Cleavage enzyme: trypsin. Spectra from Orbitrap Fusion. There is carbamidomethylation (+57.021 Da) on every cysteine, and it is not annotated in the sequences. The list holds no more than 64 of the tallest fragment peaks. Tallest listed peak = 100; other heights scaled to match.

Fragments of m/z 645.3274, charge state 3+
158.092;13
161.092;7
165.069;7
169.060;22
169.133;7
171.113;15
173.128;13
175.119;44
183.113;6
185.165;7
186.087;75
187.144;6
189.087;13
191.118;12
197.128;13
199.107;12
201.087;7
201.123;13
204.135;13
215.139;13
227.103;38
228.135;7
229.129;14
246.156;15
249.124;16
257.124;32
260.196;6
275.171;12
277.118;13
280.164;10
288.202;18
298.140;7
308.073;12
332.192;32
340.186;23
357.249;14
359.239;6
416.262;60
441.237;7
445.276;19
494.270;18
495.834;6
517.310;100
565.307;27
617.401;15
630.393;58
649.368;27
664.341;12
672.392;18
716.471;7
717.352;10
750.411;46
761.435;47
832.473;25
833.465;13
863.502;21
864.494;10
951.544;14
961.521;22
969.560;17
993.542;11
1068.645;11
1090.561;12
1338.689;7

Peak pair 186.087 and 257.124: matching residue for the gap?
Gap of 71.037 observed, consistent with residue mass 71.037 for alanine (A).

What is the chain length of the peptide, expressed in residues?
Length: 18 residues.

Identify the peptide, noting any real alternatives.
GQAPELTFEEAMLTGLAR
P(correct): 99%
Other candidates: none found

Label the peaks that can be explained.
517.310,y5
186.087,b2
416.262,y4
630.393,y6
761.435,y7
175.119,y1
227.103,int. PE
257.124,b3
832.473,y8
340.186,int. PEL
169.060,b2-NH3
961.521,y9
249.124,int. TF
246.156,y2
171.113,int. GL
229.129,a3
215.139,int. LT
197.128,int. LT-H2O
158.092,a2
277.118,int. FE
199.107,int. PE-CO
1090.561,y10
1338.689,y12
201.087,int. EA
298.140,int. APE
441.237,int. PELT
187.144,int. LT-CO
359.239,y3
Further peaks fit a co-eluting peptide: STLEKLPVTVITGFLGAGK, charge 3, m/z 644.38; its peaks: b2 189.087, y2 204.135, y3 275.171, y4 332.192, y5 445.276, y7 649.368, b6 672.392, y8 750.411, y9 863.502, b9 969.560